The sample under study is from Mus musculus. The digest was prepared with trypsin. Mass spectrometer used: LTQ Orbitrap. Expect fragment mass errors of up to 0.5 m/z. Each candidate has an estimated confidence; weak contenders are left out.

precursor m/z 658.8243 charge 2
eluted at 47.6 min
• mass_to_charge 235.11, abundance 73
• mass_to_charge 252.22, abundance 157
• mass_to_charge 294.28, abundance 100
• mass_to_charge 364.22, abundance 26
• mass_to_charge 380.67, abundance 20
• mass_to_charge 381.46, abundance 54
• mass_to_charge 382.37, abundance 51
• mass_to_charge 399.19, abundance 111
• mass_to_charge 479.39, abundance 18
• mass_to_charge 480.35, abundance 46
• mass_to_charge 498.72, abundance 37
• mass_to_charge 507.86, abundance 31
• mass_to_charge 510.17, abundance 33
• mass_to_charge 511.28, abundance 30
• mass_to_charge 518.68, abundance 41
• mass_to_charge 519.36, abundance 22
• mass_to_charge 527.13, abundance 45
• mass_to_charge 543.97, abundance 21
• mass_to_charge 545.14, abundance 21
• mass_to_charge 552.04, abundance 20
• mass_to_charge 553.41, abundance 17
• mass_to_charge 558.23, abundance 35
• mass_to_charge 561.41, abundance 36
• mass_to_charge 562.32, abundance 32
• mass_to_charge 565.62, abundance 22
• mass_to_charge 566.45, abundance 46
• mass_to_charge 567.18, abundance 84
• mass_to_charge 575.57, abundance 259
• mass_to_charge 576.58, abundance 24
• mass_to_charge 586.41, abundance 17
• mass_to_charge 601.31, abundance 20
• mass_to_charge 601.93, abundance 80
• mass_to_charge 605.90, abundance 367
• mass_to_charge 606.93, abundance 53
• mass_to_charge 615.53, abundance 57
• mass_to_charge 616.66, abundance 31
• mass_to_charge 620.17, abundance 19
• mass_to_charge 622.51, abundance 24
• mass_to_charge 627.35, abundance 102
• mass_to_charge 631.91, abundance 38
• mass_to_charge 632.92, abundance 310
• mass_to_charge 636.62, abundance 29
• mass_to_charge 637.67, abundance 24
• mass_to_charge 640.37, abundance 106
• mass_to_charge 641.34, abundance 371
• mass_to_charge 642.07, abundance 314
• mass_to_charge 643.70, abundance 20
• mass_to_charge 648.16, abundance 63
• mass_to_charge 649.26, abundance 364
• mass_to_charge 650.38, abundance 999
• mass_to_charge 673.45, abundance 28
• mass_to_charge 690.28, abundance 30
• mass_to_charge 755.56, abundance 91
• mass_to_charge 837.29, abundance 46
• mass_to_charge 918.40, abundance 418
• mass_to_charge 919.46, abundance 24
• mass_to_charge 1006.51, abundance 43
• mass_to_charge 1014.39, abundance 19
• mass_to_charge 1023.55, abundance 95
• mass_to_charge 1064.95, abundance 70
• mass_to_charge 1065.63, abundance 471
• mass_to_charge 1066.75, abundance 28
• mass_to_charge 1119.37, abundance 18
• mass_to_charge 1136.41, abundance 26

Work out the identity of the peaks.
{"b2-NH3": 235.11, "b2": 252.22, "y2": 294.28, "b3": 399.19, "y4": 480.35, "b4-NH3": 545.14, "y9 2+": 601.93, "y5": 627.35, "b5-NH3": 673.45, "b5": 690.28, "y6": 755.56, "b6": 837.29, "y7": 918.40, "y7 iso1": 919.46, "b8-NH3": 1006.51, "b8": 1023.55, "y8": 1065.63, "y8 iso1": 1066.75}

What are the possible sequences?
* NHFYQFGEIR[Label:13C(6)], high, 99%

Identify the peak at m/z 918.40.
The peak at m/z 918.40 is the ion y7, which here means the last 7 residues (YQFGEIR), charge 1+.

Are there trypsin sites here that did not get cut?
Missed cleavages: none.

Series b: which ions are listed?
b2, b3, b5, b6 and b8.